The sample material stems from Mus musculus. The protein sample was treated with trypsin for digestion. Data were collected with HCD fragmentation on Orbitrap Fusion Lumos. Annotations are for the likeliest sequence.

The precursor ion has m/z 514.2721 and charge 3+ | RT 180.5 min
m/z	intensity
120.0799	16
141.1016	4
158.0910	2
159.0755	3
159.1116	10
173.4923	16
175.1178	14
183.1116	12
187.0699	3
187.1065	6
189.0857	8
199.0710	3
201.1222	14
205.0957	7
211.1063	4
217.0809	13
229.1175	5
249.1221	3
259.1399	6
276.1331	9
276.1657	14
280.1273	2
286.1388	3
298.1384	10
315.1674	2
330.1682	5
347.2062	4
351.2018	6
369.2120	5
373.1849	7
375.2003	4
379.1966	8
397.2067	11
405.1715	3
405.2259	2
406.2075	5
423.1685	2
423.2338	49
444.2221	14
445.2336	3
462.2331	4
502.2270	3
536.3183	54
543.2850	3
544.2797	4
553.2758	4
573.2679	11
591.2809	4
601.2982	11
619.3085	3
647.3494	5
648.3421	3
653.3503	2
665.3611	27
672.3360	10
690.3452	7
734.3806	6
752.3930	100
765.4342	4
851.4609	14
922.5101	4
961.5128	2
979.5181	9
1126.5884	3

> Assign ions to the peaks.
y1 +R = 175.1178, y2 +T = 276.1657, y3 +F = 423.2338, y4 +L = 536.3183, y5 +E = 665.3611, y6 +S = 752.3930, y7 +V = 851.4609, y9 +GA = 979.5181, y10 +F = 1126.5884, b2 +EV = 229.1175, b6 = 619.3085, b7 +A = 690.3452, y1-NH3 = 158.0910, y2-NH3 = 259.1399, y3-H2O = 405.2259, y3-NH3 = 406.2075, y5-H2O = 647.3494, y6-H2O = 734.3806, y9-H2O = 961.5128, b2-H2O = 211.1063, b3-H2O = 298.1384, b4-H2O = 397.2067, b5-H2O = 544.2797, b6-H2O = 601.2982, b7-H2O = 672.3360, a2 = 201.1222, internal VS-CO = 159.1116, internal VS = 187.1065, internal SE-CO = 189.0857, internal SE-H2O = 199.0710, internal FG = 205.0957, internal SE = 217.0809, internal FT = 249.1221, internal FGA = 276.1331, internal GAVS = 315.1674, internal SEL = 330.1682, internal VFGA = 375.2003, immonium F = 120.0799

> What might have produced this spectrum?
EVSVFGAVSELFTR
Confidence: 99%

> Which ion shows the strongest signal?
m/z 752.3930 represents y6, namely the last 6 residues (SELFTR), charge 1+.

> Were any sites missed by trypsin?
No.